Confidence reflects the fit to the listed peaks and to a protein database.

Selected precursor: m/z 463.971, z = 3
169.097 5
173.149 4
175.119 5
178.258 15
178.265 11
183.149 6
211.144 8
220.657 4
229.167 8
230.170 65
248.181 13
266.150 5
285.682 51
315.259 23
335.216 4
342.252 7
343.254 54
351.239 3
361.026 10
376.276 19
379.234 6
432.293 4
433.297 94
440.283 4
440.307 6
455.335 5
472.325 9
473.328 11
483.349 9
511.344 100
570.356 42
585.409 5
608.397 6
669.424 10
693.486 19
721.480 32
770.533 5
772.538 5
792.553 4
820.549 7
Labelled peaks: 169.10 = internal PA, 183.15 = internal PL-CO, 211.14 = internal PL, 230.17 = intact tag, 266.15 = internal PAP, 285.68 = y3++, 315.26 = a1, 335.22 = y4++, 343.25 = b1, 376.28 = y1, 379.23 = internal PAPL, 433.30 = y2, 440.28 = y6++, 440.31 = b2, 483.35 = a3, 511.34 = b3, 570.36 = y3, 608.40 = b4, 669.42 = y4, 693.49 = a5, 721.48 = b5, 792.55 = a6, 820.55 = b6
ID: [+229.1629]-IPAPLVHGK[+229.1629]
Confidence: confident, 99%
Modifications: a TMT 6/10/11-plex tag on the N-terminus and a TMT 6/10/11-plex tag on K9; Matched intensity: 82%; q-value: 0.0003; Protein: Creatine kinase U-type, mitochondrial (Ckmt1b, G3H0U9); Organism: Cricetulus griseus; Neutral mass: 1388.891 Da; Residues the ladder does not order: none

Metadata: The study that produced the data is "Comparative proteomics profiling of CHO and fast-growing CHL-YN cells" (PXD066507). Sample: Cricetulus griseus. Conditions of this sample: tmt channels: CHO-K1-IgG cells, CHL-YN-IgG cells, lung tissue (triplicates); fraction: 23. Protease for the digest: trypsin. Measured on Orbitrap Fusion Lumos (HCD).